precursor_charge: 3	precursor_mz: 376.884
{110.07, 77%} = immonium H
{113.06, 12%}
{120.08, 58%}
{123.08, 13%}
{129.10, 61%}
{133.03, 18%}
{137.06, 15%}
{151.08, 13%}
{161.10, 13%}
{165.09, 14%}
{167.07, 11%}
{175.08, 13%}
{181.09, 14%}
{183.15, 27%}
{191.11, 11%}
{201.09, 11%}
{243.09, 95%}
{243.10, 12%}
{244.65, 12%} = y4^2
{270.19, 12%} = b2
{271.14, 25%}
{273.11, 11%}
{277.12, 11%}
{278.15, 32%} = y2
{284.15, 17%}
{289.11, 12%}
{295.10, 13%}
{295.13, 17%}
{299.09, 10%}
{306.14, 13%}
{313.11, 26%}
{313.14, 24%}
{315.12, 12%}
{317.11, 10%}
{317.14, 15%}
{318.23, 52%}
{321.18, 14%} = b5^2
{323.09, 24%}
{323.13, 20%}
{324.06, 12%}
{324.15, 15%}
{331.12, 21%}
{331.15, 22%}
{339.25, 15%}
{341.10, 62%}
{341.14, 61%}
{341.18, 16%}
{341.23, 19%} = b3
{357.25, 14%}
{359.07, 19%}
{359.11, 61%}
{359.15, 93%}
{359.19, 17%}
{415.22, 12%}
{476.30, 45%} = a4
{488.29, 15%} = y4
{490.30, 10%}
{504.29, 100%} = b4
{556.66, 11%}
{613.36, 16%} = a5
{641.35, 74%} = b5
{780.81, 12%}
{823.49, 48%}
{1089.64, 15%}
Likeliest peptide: RLAYHPLKM (prob. 0.99)
Elemental formula: C52H85N15O11S
Calculated monoisotopic mass: 1127.6274 Da
Intensity explained: 25%
Bond coverage: 5 of 8
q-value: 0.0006
Organism: Homo sapiens
Neutral mass: 1127.630 Da

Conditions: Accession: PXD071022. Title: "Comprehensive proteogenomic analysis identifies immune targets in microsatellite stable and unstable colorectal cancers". Sample source (organism): Homo sapiens. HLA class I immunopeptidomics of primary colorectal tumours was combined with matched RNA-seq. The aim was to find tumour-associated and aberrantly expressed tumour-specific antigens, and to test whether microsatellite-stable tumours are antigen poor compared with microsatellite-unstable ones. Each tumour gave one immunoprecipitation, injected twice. The sample: material: primary tumor tissue (colon); clinical group: mucinous adenocarcinoma; extract: HLA class I peptides (W6/32 immunoprecipitation). Digestion enzyme: none used. The instrument in this experiment was Orbitrap Ascend.